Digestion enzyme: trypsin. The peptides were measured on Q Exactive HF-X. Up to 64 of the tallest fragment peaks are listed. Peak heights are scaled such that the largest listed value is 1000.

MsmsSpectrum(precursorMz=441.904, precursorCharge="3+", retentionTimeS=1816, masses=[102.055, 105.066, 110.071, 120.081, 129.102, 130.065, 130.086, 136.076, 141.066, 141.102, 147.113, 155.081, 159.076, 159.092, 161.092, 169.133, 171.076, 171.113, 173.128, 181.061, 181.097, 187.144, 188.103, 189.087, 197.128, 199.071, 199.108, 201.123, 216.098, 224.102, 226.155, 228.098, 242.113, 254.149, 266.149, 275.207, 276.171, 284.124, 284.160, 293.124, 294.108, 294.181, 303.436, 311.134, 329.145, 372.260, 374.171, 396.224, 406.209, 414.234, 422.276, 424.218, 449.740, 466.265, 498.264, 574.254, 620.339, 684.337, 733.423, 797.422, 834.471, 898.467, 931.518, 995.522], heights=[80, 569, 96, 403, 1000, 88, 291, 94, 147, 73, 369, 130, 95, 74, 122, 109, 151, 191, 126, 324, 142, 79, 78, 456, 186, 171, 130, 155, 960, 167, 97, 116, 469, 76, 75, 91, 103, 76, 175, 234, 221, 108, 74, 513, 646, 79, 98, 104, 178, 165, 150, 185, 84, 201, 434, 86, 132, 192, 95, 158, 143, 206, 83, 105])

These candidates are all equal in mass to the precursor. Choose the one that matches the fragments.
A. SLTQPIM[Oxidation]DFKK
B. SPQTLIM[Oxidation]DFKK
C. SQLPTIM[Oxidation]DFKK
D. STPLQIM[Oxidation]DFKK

C fits best.

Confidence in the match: 99%
Peak labels:
mz,ion
129.102,y1-H2O
216.098,b2
498.264,y8²⁺
120.081,F immonium
147.113,y1
130.086,y1-NH3
898.467,y7
466.265,y8-CH4SO²⁺
684.337,y5
199.071,b2-NH3
797.422,y6
422.276,y3
834.471,y7-CH4SO
620.339,y5-CH4SO
995.522,y8
733.423,y6-CH4SO
275.207,y2
574.254,int PTIM[Oxidation]D
449.740,y7²⁺
931.518,y8-CH4SO
188.103,a2